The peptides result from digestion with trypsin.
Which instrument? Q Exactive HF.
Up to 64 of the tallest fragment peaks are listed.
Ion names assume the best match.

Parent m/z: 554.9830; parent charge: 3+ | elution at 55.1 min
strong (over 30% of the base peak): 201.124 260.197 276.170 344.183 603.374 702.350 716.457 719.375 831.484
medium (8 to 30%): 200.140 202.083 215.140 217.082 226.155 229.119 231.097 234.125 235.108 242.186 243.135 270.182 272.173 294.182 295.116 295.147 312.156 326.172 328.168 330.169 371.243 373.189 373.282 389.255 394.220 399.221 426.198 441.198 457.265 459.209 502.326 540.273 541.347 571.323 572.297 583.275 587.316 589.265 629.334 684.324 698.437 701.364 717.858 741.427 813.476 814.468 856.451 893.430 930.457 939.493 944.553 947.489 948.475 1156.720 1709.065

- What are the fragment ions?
  260.197 -> y2 +LK | 373.282 -> y3 +I | 502.326 -> y4 +E | 603.374 -> y5 +T | 716.457 -> y6 +L | 831.484 -> y7 +D | 276.170 -> b2 +FK | 389.255 -> b3 +I | 719.375 -> b6 +ESN | 947.489 -> b8 +LD | 242.186 -> y2-H2O | 698.437 -> y6-H2O | 813.476 -> y7-H2O | 814.468 -> y7-NH3 | 629.334 -> y11-NH3^2 | 371.243 -> b3-H2O | 587.316 -> b5-H2O | 701.364 -> b6-H2O | 702.350 -> b6-NH3 | 930.457 -> b8-NH3 | 201.124 -> internal LD-CO | 202.083 -> internal SN | 215.140 -> internal LT | 217.082 -> internal ES | 229.119 -> internal LD | 231.097 -> internal TE | 243.135 -> internal IE | 312.156 -> internal IES-H2O | 326.172 -> internal LTE-H2O | 330.169 -> internal IES | 344.183 -> internal LTE | 457.265 -> internal LTEI | 459.209 -> internal DLTE

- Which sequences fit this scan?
  FKIESNLDLTEILK, 0.99

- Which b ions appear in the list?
  b2, b3, b6 and b8.